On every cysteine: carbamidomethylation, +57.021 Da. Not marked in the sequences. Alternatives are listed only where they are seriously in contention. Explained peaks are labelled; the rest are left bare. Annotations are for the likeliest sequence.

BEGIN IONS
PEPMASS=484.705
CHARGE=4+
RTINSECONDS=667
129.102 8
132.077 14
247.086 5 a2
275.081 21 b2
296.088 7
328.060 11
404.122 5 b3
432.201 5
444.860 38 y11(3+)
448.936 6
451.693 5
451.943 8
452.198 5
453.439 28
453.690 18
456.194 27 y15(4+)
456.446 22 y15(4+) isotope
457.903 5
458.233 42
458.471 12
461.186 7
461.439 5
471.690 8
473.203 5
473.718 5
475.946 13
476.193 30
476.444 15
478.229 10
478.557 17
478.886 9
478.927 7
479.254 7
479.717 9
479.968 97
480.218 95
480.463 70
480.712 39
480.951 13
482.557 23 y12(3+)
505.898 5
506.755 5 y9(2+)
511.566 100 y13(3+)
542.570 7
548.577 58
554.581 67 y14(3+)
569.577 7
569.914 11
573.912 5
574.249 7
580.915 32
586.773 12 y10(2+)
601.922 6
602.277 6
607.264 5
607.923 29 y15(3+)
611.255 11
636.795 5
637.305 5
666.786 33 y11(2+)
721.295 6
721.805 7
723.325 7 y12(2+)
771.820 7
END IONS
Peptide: NCESICCGRGHNTQSR (probable, 90%)
PTMs: only the fixed ones
Formula: C71H118N30O28S3
Calculated mass: 1934.7894 Da
Explained intensity: 32%
Cleavages seen: 7 of 15
Order not fixed by the main ion series: G8-R16

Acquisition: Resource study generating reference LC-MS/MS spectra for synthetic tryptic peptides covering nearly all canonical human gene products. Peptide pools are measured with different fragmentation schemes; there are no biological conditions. Experimental condition: run type: standard. Fragmented using HCD. The sample consists of synthetic peptides.